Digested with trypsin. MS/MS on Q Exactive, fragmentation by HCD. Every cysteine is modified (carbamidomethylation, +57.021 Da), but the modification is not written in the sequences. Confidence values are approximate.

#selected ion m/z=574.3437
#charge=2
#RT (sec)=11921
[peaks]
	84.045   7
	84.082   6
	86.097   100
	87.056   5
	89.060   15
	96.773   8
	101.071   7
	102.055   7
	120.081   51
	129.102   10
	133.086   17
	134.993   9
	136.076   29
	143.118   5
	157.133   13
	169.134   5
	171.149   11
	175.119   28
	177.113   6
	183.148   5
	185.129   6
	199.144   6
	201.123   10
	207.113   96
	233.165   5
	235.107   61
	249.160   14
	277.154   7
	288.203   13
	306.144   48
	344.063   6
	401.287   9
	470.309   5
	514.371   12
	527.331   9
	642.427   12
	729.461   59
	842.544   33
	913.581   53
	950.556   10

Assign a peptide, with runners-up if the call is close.
SFALSQLILR
Assignment confidence: 99%

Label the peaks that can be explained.
84.045 immonium Q-NH3; 86.097 immonium L/I; 101.071 immonium Q; 120.081 immonium F; 157.133 int AL-CO; 175.119 y1; 185.129 int AL; 201.123 int LS; 207.113 a2; 235.107 b2; 288.203 y2; 306.144 b3; 401.287 y3; 514.371 y4; 642.427 y5; 729.461 y6; 842.544 y7; 913.581 y8

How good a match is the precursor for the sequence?
With a calculated m/z of 574.3453, the error comes to -2.8 ppm.

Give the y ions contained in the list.
y1, y2, y3, y4, y5, y6, y7 and y8.

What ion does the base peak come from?
It is immonium L/I at m/z 86.097: the immonium ion of leucine or isoleucine.